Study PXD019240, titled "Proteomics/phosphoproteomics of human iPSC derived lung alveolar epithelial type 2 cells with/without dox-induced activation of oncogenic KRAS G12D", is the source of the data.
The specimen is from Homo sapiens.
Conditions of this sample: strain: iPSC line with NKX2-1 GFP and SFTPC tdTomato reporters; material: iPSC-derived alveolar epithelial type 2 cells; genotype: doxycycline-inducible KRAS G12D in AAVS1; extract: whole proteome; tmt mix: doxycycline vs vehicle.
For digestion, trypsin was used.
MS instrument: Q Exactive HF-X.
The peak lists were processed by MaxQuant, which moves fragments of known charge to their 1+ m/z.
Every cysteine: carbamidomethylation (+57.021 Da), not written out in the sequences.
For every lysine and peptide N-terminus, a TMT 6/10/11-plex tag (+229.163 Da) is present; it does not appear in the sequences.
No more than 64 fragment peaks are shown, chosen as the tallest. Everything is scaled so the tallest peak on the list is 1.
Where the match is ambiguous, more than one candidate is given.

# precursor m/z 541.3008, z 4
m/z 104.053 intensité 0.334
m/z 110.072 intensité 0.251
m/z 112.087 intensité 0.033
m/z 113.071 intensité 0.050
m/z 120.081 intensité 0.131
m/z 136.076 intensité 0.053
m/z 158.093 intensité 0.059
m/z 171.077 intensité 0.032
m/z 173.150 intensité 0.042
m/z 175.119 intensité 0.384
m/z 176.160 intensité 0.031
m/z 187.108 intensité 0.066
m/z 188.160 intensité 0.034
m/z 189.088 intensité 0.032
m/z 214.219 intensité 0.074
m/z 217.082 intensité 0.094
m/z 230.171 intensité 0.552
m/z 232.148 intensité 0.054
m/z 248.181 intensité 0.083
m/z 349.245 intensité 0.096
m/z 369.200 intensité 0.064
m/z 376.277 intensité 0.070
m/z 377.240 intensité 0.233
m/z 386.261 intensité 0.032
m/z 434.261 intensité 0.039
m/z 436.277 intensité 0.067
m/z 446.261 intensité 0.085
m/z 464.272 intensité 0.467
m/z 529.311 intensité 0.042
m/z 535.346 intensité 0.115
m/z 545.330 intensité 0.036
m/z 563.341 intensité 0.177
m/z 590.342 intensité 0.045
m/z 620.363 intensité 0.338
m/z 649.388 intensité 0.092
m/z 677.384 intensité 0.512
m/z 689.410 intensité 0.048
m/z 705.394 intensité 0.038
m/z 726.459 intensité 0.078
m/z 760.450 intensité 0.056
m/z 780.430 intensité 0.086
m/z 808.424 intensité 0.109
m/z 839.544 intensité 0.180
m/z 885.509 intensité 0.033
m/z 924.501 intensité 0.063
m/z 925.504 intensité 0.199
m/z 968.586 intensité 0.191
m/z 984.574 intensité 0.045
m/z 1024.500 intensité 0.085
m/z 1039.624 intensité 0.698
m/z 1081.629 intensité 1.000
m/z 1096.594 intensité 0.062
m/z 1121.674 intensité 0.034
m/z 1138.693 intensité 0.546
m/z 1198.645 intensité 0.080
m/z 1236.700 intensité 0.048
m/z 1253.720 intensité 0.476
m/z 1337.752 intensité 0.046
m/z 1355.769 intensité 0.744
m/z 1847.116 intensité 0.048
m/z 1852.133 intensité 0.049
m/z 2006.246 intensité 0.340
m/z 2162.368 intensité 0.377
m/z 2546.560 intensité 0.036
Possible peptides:
1) FSVGGMTDVAEIKGHR (prob. 99%)
Modifications: only the fixed ones
Chemical formula: C89[13C]8H158N24[15N]2O27S
Mass error: +1.0 ppm
Intensity explained: 64%
Backbone bonds with an ion: 14 of 15
Species: Homo sapiens
Order not shown by the fragments: G14-H15
Explained peaks:
m/z 104.053 intensité 0.334 (imm. M)
m/z 110.072 intensité 0.251 (imm. H)
m/z 112.087 intensité 0.033 (imm. R-NH3)
m/z 113.071 intensité 0.050 (n/a)
m/z 120.081 intensité 0.131 (imm. F)
m/z 136.076 intensité 0.053 (n/a)
m/z 158.093 intensité 0.059 (y1-NH3)
m/z 171.077 intensité 0.032 (n/a)
m/z 173.150 intensité 0.042 (n/a)
m/z 175.119 intensité 0.384 (y1)
m/z 176.160 intensité 0.031 (n/a)
m/z 187.108 intensité 0.066 (int(SV))
m/z 188.160 intensité 0.034 (n/a)
m/z 189.088 intensité 0.032 (int(TD-CO))
m/z 214.219 intensité 0.074 (n/a)
m/z 217.082 intensité 0.094 (int(TD))
m/z 230.171 intensité 0.552 (cleaved tag)
m/z 232.148 intensité 0.054 (n/a)
m/z 248.181 intensité 0.083 (n/a)
m/z 349.245 intensité 0.096 (a1)
m/z 369.200 intensité 0.064 (y3)
m/z 376.277 intensité 0.070 (n/a)
m/z 377.240 intensité 0.233 (b1)
m/z 386.261 intensité 0.032 (n/a)
m/z 434.261 intensité 0.039 (n/a)
m/z 436.277 intensité 0.067 (a2)
m/z 446.261 intensité 0.085 (b2-H2O)
m/z 464.272 intensité 0.467 (b2)
m/z 529.311 intensité 0.042 (n/a)
m/z 535.346 intensité 0.115 (a3)
m/z 545.330 intensité 0.036 (b3-H2O)
m/z 563.341 intensité 0.177 (b3)
m/z 590.342 intensité 0.045 (n/a)
m/z 620.363 intensité 0.338 (b4)
m/z 649.388 intensité 0.092 (a5)
m/z 677.384 intensité 0.512 (b5)
m/z 689.410 intensité 0.048 (n/a)
m/z 705.394 intensité 0.038 (n/a)
m/z 726.459 intensité 0.078 (y4)
m/z 760.450 intensité 0.056 (n/a)
m/z 780.430 intensité 0.086 (a6)
m/z 808.424 intensité 0.109 (b6)
m/z 839.544 intensité 0.180 (y5)
m/z 885.509 intensité 0.033 (n/a)
m/z 924.501 intensité 0.063 (n/a)
m/z 925.504 intensité 0.199 (n/a)
m/z 968.586 intensité 0.191 (y6)
m/z 984.574 intensité 0.045 (n/a)
m/z 1024.500 intensité 0.085 (b8)
m/z 1039.624 intensité 0.698 (y7)
m/z 1081.629 intensité 1.000 (n/a)
m/z 1096.594 intensité 0.062 (n/a)
m/z 1121.674 intensité 0.034 (y8-NH3)
m/z 1138.693 intensité 0.546 (y8)
m/z 1198.645 intensité 0.080 (n/a)
m/z 1236.700 intensité 0.048 (y9-NH3)
m/z 1253.720 intensité 0.476 (y9)
m/z 1337.752 intensité 0.046 (y10-NH3)
m/z 1355.769 intensité 0.744 (n/a)
m/z 1847.116 intensité 0.048 (n/a)
m/z 1852.133 intensité 0.049 (n/a)
m/z 2006.246 intensité 0.340 (n/a)
m/z 2162.368 intensité 0.377 (n/a)
m/z 2546.560 intensité 0.036 (n/a)